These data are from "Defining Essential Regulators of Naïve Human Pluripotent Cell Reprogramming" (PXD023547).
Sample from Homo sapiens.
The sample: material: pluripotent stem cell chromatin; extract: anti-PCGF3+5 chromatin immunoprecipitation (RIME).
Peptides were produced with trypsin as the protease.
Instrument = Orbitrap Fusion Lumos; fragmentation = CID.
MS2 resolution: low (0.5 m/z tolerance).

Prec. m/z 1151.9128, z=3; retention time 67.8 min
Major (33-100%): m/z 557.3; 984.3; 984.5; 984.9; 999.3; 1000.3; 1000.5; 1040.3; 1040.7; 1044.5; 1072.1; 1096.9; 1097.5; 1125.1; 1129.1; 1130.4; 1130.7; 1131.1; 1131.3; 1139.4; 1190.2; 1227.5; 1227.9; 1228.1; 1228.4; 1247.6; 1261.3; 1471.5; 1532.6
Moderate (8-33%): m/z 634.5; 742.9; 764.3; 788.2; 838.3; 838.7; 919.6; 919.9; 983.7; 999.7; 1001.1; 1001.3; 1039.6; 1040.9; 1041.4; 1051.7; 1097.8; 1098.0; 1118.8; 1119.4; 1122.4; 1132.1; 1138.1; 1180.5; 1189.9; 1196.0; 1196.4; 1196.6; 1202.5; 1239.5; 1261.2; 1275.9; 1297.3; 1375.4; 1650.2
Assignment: [+304.2071]-FNK[+304.2071]DQQSAFYEILNM[+15.9949]PN[+0.9840]LNEEQR (low, 55%) / [+304.2071]-FNK[+304.2071]DQQSAFYEILNM[+15.9949]PNLN[+0.9840]EEQR (very low, 20%) / [+304.2071]-FNK[+304.2071]DQQSAFYEILNM[+15.9949]PNLNEEQ[+0.9840]R (very low, 10%)
The site of the modification is ambiguous.
Protein match: Immunoglobulin G-binding protein A (spa, P38507) | Taxon: Staphylococcus aureus
Labelled peaks, assuming the first: 788.2 (y6), 1261.3 (y10), 999.3 (y16++), 557.3 (b4++), 764.3 (b8++), 838.3 (b9++ +F), 919.9 (b10++ +Y), 984.5 (b11++ +E), 1040.3 (b12++ +I), 1097.5 (b13++ +L), 1227.5 (b15++ +NM[+15.9949]), 1275.9 (b16++ +P)